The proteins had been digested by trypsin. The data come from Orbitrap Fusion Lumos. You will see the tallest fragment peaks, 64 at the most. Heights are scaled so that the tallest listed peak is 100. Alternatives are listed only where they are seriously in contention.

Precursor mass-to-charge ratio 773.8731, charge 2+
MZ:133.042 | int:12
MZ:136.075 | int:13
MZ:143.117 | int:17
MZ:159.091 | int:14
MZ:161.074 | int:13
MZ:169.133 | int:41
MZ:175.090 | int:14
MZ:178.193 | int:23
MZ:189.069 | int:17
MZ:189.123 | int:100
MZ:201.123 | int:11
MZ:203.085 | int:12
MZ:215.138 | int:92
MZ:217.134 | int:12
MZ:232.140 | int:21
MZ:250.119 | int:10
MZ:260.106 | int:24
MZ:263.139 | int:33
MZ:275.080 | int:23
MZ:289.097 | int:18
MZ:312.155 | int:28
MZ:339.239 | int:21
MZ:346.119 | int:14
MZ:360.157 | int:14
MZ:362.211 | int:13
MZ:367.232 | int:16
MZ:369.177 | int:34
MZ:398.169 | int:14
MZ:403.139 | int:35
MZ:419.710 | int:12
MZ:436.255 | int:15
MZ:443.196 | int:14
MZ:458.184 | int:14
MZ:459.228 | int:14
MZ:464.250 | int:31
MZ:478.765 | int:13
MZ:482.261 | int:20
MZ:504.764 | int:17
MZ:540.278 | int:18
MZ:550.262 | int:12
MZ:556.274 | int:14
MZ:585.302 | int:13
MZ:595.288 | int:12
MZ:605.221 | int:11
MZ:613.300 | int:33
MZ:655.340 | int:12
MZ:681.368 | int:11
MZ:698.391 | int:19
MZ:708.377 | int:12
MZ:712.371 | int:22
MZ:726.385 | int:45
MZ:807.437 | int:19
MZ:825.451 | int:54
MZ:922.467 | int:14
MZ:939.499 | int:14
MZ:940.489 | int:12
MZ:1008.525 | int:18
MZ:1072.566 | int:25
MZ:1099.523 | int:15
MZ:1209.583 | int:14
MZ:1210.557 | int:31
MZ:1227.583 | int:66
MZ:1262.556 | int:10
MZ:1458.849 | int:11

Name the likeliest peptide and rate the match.
- LGPVDMLVNC(cam)AGMAV (secure, 99%)

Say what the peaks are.
189.123 is y2 | 1227.583 is b12 | 825.451 is b8 | 726.385 is b7 | 403.139 is internal-NC(cam)AG | 369.177 is internal-GPVD | 613.300 is b6 | 464.250 is b5-H2O | 1210.557 is b12-NH3 | 312.155 is internal-PVD | 260.106 is internal-AGM | 339.239 is a4 | 482.261 is b5 | 698.391 is a7 | 807.437 is b8-H2O | 289.097 is internal-C(cam)AG | 143.117 is a2 | 367.232 is b4 | 1099.523 is b10 | 360.157 is internal-DML | 939.499 is b9 | 556.274 is internal-PVDML | 346.119 is internal-NC(cam)A | 443.196 is internal-PVDM | 459.228 is internal-VDML | 922.467 is b9-NH3 | 585.302 is a6 | 133.042 is immonium C(cam) | 595.288 is b6-H2O | 708.377 is b7-H2O | 1262.556 is y12-NH3